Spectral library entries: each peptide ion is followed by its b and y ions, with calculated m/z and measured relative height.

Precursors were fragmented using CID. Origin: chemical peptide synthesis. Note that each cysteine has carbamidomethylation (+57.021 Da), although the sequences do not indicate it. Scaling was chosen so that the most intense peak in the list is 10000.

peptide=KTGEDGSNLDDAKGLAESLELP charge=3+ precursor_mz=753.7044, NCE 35
229.155 | 105 y2+;
230.150 | 29 b2+;
266.124 | 112 b5++;
287.171 | 28 b3+;
294.635 | 59 b6++;
338.151 | 34 b7++;
358.197 | 92 y3+;
395.172 | 59 b8++;
416.214 | 32 b4+;
471.281 | 146 y4+;
509.228 | 164 b10++;
531.241 | 123 b5+;
558.313 | 123 y5+;
564.319 | 87 y11++;
588.262 | 90 b6+;
602.260 | 170 b12++;
621.832 | 172 y12++;
666.307 | 252 b13++;
679.346 | 717 y13++;
687.356 | 313 y6+;
694.818 | 356 b14++;
735.888 | 1841 y14++;
758.393 | 27 y7+;
786.879 | 250 b16++;
789.337 | 94 b8+;
836.425 | 104 y16++;
851.400 | 684 b17++;
871.477 | 109 y8+;
894.916 | 474 b18++;
902.421 | 179 b9+;
922.450 | 174 y18++;
928.499 | 207 y9+;
951.458 | 612 b19++;
986.971 | 114 y19++;
1015.979 | 7222 b20++;
1017.448 | 596 b10+;
1056.594 | 135 y10+;
1066.005 | 188 y21++;
1072.521 | 10000 b21++;
1127.631 | 53 y11+;
1132.475 | 78 b11+;
1203.512 | 53 b12+;
1242.658 | 27 y12+;
1357.685 | 4 y13+;
1388.629 | 4 b14+;
1501.713 | 2 b15+

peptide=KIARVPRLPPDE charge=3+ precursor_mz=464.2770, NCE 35
148.060 | 1128 y1+;
157.115 | 11 b3++;
235.166 | 69 b4++;
242.186 | 85 b2+;
263.087 | 180 y2+;
313.223 | 46 b3+;
333.227 | 69 b6++;
360.140 | 460 y3+;
363.693 | 15 y6++;
411.277 | 662 b7++;
412.219 | 348 y7++;
457.193 | 746 y4+;
469.325 | 24 b4+;
516.345 | 470 b9++;
539.804 | 61 y9++;
564.872 | 522 b10++;
568.393 | 57 b5+;
570.277 | 305 y5+;
575.322 | 4961 y10++;
622.385 | 8843 b11++;
631.864 | 10000 y11++;
665.446 | 55 b6+;
726.378 | 47 y6+;
823.431 | 126 y7+;
922.499 | 36 y8+

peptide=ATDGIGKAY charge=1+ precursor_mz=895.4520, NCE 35
253.118 | 28 y2+;
288.119 | 72 b3+;
345.140 | 532 b4+;
381.213 | 831 y3+;
438.235 | 2434 y4+;
458.225 | 1804 b5+;
515.246 | 927 b6+;
551.319 | 301 y5+;
608.340 | 4226 y6+;
643.341 | 2529 b7+;
714.378 | 10000 b8+;
723.367 | 1061 y7+;
824.415 | 116 y8+

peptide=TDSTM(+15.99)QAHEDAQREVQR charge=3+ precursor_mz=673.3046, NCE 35
217.082 | 505 b2+;
266.148 | 82 y4++;
303.178 | 219 y2+;
304.114 | 188 b3+;
344.198 | 237 y5++;
402.246 | 635 y3+;
405.162 | 195 b4+;
443.746 | 10000 y7++;
501.260 | 2490 y8++;
509.201 | 166 b9++;
531.289 | 523 y4+;
552.197 | 429 b5+;
565.781 | 2205 y9++;
566.714 | 1331 b10++;
602.233 | 891 b11++;
634.311 | 6325 y10++;
669.829 | 96 y11++;
680.256 | 100 b6+;
687.390 | 466 y5+;
733.858 | 5743 y12++;
744.313 | 199 b13++;
751.293 | 465 b7+;
807.376 | 4842 y13++;
808.834 | 743 b14++;
815.448 | 156 y6+;
857.900 | 4104 y14++;
858.368 | 4104 b15++;
886.485 | 859 y7+;
888.352 | 996 b8+;
901.416 | 8277 y15++;
922.397 | 1021 b16++;
958.929 | 732 y16++;
1001.512 | 124 y8+;
1017.394 | 765 b9+;
1130.555 | 68 y9+;
1132.421 | 1864 b10+;
1203.458 | 18 b11+;
1267.614 | 12 y10+